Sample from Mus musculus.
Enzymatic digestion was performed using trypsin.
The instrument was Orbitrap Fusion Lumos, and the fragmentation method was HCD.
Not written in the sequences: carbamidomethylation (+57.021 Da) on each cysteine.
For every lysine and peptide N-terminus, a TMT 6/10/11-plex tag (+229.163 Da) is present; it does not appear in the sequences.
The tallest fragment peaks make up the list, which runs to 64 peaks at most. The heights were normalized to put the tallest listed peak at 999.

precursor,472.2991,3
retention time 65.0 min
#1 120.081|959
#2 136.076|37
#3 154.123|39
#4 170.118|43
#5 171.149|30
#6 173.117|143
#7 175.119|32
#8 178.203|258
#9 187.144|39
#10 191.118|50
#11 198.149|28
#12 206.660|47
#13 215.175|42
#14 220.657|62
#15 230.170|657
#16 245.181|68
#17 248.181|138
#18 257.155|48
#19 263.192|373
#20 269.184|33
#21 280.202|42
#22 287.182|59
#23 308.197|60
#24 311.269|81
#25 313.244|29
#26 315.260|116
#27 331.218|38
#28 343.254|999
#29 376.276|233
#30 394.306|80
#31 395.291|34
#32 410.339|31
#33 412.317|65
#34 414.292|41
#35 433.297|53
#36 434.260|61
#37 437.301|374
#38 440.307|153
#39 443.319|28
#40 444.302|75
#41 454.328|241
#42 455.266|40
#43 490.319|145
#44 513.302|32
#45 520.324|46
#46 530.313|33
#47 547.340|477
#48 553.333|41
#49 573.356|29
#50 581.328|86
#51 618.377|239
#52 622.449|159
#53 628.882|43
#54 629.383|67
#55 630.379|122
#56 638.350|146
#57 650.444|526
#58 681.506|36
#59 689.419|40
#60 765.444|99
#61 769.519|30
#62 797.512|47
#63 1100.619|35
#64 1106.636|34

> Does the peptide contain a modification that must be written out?
Negative.

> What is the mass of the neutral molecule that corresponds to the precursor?
With 1.00728 as the proton mass, (m/z − 1.00728) × 3 = 1413.875 Da.

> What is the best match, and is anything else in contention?
LPPIFAGNK
Confidence: high

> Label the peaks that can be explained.
  120.081 imm. F
  230.170 whole tag
  308.197 int. PPI
  315.260 a1
  343.254 b1
  376.276 y1
  412.317 a2
  440.307 b2
  455.266 int. PPIF
  490.319 y2
  530.313 y3-NH3
  547.340 y3
  618.377 y4
  622.449 a4
  650.444 b4
  765.444 y5
  769.519 a5
  797.512 b5

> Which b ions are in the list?
b1, b2, b4 and b5.

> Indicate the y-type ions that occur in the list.
y1, y2, y3, y4 and y5.

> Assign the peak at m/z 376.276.
That peak, m/z 376.276, is y1: the last residue (K), charge 1+.